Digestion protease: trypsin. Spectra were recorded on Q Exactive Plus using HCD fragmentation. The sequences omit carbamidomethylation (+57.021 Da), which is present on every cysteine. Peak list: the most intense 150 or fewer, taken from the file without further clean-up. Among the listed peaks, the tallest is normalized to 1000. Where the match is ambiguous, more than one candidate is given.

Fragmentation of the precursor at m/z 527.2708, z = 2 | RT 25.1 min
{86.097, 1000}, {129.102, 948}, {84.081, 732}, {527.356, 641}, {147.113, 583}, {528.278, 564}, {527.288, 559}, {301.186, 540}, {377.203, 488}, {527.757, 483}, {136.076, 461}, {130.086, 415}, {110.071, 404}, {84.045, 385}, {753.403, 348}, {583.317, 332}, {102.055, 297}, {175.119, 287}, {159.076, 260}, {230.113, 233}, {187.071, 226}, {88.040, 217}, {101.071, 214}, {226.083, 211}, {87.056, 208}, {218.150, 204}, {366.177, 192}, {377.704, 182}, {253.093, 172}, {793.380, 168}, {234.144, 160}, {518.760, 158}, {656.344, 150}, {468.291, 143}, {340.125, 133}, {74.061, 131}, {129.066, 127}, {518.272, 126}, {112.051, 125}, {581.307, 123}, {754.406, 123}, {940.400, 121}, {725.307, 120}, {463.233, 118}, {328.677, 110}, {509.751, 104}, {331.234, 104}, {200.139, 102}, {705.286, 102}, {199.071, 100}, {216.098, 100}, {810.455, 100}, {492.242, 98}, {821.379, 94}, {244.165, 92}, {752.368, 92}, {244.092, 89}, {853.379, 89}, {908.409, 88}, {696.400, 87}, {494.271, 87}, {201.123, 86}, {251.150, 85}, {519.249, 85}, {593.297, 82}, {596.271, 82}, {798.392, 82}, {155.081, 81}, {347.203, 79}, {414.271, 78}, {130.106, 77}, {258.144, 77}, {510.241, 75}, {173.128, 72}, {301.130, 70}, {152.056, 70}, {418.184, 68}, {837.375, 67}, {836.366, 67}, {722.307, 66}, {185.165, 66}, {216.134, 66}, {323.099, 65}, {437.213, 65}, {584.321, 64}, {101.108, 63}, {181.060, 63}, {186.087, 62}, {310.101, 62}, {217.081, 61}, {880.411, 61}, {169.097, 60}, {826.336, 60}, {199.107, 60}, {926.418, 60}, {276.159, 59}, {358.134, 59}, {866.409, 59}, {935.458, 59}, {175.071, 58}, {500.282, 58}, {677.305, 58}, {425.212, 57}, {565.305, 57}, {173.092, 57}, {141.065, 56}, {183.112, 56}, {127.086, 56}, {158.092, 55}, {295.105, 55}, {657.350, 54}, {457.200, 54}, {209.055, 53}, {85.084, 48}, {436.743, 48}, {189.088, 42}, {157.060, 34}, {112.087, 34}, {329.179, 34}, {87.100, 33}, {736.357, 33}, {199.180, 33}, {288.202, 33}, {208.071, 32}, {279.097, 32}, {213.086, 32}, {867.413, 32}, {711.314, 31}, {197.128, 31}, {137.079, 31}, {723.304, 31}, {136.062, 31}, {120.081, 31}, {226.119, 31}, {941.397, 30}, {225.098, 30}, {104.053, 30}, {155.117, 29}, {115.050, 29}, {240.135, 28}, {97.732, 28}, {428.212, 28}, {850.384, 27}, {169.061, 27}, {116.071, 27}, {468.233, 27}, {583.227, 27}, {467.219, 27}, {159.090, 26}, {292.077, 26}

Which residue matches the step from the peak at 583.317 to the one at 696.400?
The interval measures 113.083 and matches leucine or isoleucine (L/I), residue mass 113.084.

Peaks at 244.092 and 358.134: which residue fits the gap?
For a gap of 114.042, the match is asparagine (N), with residue mass 114.043.

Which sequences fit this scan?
{"ENNIDHIAK": "99%"}

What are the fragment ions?
| m/z | ion |
|---|---|
| 84.05 | E-H2O immonium |
| 84.08 | K-NH3 immonium |
| 85.08 | K-NH3 immonium M+1 |
| 86.10 | L/I immonium |
| 87.06 | N immonium |
| 87.10 | L/I immonium M+1 |
| 88.04 | D immonium |
| 101.11 | K immonium |
| 102.06 | a1 |
| 110.07 | H immonium |
| 129.10 | y1-H2O |
| 130.09 | y1-NH3 |
| 130.11 | y1-H2O M+1 |
| 147.11 | y1 |
| 200.14 | y2-H2O |
| 201.12 | y2-NH3 |
| 216.10 | a2 |
| 218.15 | y2 |
| 226.08 | b2-H2O |
| 244.09 | b2 |
| 331.23 | y3 |
| 340.13 | b3-H2O |
| 358.13 | b3 |
| 366.18 | int(IDH) |
| 437.21 | int(DHIA) |
| 457.20 | int(NNID) |
| 468.29 | y4 |
| 518.76 | precursor-NH3²⁺ |
| 565.31 | y5-H2O |
| 583.32 | y5 |
| 584.32 | y5 M+1 |
| 696.40 | y6 |
| 705.29 | b6-H2O |
| 810.46 | y7 |

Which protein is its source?
Acyl-CoA-binding domain-containing protein 6 (Acbd6, Q9D061), residues 168 to 176.